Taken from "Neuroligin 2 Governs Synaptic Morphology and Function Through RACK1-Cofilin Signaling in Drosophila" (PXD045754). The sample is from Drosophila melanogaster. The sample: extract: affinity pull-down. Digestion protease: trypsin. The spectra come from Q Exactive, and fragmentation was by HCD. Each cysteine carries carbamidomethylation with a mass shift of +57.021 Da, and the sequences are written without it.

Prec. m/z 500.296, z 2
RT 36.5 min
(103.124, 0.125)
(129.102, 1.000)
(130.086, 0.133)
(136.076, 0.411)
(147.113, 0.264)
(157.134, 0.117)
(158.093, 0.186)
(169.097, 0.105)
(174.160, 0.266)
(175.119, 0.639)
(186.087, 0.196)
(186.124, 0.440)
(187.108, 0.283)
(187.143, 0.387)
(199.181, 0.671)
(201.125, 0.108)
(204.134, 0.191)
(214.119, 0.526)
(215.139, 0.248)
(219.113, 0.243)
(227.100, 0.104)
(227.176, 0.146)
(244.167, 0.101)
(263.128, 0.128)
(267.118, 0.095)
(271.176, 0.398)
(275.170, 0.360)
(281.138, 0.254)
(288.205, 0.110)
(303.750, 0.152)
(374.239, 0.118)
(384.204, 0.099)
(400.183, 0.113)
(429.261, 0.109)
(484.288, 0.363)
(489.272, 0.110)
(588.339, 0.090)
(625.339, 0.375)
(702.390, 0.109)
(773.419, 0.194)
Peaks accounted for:
129.102,y1-H2O
130.086,y1-NH3
147.113,y1
186.124,y2-H2O
187.108,y2-NH3
199.181,a2
204.134,y2
227.176,b2
275.170,y3
374.239,y4
400.183,int. ANVD
489.272,y5
588.339,y6
702.390,y7
773.419,y8
Peptide matches:
- LLANVDVAGK 99%
Elemental formula: C44H78N12O14
Calculated monoisotopic mass: 998.5760 Da
Explained intensity: 42%
From protein: (S)-3-amino-2-methylpropionate transaminase (Gabat, Q8MYV0)
Residues: 391-400
Organism: Drosophila melanogaster
Measured neutral mass: 998.577 Da
Order taken from the database: none